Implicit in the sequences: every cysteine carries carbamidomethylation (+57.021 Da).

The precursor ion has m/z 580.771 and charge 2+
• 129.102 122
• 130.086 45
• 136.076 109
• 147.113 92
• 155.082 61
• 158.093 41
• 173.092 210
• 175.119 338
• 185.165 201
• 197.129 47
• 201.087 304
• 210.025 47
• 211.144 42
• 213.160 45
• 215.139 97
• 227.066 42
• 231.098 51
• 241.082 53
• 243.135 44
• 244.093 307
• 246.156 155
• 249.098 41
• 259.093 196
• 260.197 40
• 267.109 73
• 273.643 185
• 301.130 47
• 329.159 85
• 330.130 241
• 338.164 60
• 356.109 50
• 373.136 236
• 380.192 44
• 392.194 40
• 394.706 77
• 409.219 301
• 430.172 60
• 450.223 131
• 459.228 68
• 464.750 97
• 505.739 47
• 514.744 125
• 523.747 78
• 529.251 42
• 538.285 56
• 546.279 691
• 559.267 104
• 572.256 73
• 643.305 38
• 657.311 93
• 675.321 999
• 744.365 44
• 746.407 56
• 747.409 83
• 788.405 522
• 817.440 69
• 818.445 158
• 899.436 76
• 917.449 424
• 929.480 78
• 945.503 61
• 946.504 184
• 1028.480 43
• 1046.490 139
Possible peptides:
#1 [Carbamyl]-AEEIEHYAR 99%
Theoretical neutral mass: 1159.5258 Da; Share of listed intensity explained: 70%; Taxon: Homo sapiens
Annotation: 175.119 [y1], 246.156 [y2], 409.219 [y3], 546.279 [y4], 273.643 [y4^2+], 675.321 [y5], 338.164 [y5^2+], 788.405 [y6], 394.706 [y6^2+], 917.449 [y7], 459.228 [y7^2+], 1046.490 [y8], 523.747 [y8^2+], 244.093 [b2], 373.136 [b3], 158.093 [y1-NH3], 392.194 [y3-NH3], 529.251 [y4-NH3], 657.311 [y5-H2O], 329.159 [y5-H2O^2+], 899.436 [y7-H2O], 450.223 [y7-H2O^2+], 1028.480 [y8-H2O], 514.744 [y8-H2O^2+], 572.256 [precursor-NH3^2+], 215.139 [internal EI-CO], 231.098 [internal EE-CO], 241.082 [internal EE-H2O], 243.135 [internal EI], 249.098 [internal EH-H2O], 259.093 [internal EE], 267.109 [internal EH], 301.130 [internal HY], 380.192 [internal IEH], 430.172 [internal EHY], 136.076 [immonium Y]

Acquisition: Sampled organism(s): Homo sapiens. Recorded for this sample: clinical group: histologically normal; time: adult; material: monocytes; extract: basic reversed-phase peptide fractionation; method: basic reversed-phase fractionation, LTQ Orbitrap Elite; fraction: 11. Proteins were digested with trypsin. Fragmentation | HCD.